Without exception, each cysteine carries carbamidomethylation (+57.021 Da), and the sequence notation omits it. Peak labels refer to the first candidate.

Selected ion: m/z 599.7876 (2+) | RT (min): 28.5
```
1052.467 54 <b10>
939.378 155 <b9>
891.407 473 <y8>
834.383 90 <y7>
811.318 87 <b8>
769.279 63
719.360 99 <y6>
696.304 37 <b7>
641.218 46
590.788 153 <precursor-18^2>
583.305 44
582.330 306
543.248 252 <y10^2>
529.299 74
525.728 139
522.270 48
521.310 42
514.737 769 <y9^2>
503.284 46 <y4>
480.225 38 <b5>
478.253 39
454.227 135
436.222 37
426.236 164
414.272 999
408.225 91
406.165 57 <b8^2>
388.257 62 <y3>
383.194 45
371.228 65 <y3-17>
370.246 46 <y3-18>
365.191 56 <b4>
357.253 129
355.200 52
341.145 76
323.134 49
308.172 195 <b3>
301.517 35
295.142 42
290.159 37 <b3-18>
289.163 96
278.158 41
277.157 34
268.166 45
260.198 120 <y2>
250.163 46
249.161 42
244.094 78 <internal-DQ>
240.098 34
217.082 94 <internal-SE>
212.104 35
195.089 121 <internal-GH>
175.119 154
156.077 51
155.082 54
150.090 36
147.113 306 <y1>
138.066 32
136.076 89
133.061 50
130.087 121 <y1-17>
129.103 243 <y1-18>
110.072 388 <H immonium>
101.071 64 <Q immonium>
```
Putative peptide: LGHGDSEDQLK
Assignment confidence: 99%
Alternatives: none
Chemical formula: C49H79N15O20 | Calculated monoisotopic mass: 1197.5626 Da | Explained intensity: 55% | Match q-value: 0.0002 | Observed mass: 1197.561 Da

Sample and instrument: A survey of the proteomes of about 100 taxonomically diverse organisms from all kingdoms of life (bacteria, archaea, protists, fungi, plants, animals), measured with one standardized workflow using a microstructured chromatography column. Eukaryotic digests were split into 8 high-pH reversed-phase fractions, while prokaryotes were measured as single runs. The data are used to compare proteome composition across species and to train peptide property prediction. Recorded for this sample: organism: Gallus gallus; fraction: high-pH fraction 7. Protease: trypsin. Spectra were recorded on Q Exactive using HCD fragmentation.